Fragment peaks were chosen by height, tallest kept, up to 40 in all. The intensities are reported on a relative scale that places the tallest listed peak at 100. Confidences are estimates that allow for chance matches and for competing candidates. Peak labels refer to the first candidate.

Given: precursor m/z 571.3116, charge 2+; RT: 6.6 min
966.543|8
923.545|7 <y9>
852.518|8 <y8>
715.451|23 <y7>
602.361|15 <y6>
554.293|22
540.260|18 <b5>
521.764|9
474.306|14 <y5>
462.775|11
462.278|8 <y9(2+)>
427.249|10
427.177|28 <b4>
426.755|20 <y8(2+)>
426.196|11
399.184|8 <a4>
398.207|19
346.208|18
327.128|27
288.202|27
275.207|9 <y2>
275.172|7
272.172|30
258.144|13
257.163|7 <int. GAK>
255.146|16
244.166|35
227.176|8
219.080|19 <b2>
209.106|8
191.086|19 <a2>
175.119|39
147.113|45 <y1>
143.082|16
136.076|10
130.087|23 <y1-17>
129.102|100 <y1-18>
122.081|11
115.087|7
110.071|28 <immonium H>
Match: SMAHIQAGAKK
Confidence: very high
Chemical formula: C48H84N16O14S
Calculated monoisotopic mass: 1140.6074 Da
Matched intensity: 53%
Bond coverage: 7 of 10
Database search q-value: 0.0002
Observed mass: 1140.609 Da
Residues whose order the peaks leave open: S1-M2, A7-A9

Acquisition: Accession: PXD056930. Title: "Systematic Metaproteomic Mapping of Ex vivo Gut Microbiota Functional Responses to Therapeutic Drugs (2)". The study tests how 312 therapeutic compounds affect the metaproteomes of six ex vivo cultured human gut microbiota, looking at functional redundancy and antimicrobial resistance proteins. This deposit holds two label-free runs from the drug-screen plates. Protease for the digest: trypsin. Recorded with HCD fragmentation (instrument: Orbitrap Exploris 480).